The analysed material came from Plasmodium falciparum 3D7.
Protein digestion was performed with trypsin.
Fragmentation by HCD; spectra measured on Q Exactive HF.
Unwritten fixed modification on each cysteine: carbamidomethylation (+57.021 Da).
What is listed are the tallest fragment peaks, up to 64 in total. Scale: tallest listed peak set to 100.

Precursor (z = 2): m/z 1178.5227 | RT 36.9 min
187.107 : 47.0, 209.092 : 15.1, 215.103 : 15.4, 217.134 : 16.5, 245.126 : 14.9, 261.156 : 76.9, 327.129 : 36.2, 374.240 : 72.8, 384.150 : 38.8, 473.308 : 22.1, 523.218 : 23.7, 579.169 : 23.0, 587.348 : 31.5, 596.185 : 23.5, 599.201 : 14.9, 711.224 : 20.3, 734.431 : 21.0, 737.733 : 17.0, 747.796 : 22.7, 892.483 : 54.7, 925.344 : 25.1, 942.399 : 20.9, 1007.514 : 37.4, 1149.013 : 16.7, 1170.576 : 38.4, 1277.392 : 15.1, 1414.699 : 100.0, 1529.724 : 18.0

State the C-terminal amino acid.
Lysine, symbol K.

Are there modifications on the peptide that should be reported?
No modifications to list.

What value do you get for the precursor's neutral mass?
2355.031 Da, from (m/z − 1.00728) × 2.

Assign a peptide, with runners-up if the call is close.
DVDDNGPNDPFYDGTFNVLNK [0.99]

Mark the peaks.
187.11 (a2) | 215.10 (b2) | 217.13 (internal PF-CO) | 245.13 (internal PF) | 261.16 (y2) | 327.13 (internal PND) | 374.24 (y3) | 384.15 (internal DNGP) | 473.31 (y4) | 523.22 (internal DPFY) | 587.35 (y5) | 599.20 (b6-NH3) | 892.48 (y8) | 1007.51 (y9) | 1170.58 (y10) | 1414.70 (y12) | 1529.72 (y13)

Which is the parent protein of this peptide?
Exported protein 3 (PF3D7_1024800, Q8IJF6), residues 1138 to 1158.